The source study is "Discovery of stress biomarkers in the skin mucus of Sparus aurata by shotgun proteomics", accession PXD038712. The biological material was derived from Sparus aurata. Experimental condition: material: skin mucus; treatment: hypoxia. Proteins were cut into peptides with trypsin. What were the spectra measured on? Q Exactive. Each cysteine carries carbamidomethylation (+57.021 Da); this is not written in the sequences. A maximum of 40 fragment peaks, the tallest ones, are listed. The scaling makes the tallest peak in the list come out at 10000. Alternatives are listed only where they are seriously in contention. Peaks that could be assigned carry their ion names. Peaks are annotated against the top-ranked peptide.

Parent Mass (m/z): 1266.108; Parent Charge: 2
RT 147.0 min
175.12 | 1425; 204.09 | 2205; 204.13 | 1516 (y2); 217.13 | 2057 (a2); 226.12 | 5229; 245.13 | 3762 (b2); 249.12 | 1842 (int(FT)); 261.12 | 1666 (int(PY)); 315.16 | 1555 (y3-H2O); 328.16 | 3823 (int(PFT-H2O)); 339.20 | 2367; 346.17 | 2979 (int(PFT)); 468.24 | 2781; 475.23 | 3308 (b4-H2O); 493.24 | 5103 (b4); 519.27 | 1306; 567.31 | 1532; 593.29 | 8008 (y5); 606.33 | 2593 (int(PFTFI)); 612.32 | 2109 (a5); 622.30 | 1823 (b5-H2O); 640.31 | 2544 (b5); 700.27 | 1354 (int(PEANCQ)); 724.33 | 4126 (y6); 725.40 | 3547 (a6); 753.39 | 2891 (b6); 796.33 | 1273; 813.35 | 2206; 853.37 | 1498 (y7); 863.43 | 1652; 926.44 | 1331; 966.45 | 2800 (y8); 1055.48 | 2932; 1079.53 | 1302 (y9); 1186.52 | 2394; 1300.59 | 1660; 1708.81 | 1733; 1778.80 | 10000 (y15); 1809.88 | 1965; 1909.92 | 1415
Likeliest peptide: FPFTFIPEANCQILEMPYEGK, probability 98%
Mods: only the fixed ones; Elemental formula: C118H171N25O33S2; Theoretical neutral mass: 2530.1913 Da; Intensity explained: 67%; Backbone bonds with an ion: 10 of 20; Protein: Leukocyte elastase inhibitor (LOC115569725, A0A671Z3M0); Species: Sparus aurata; Neutral mass: 2530.201 Da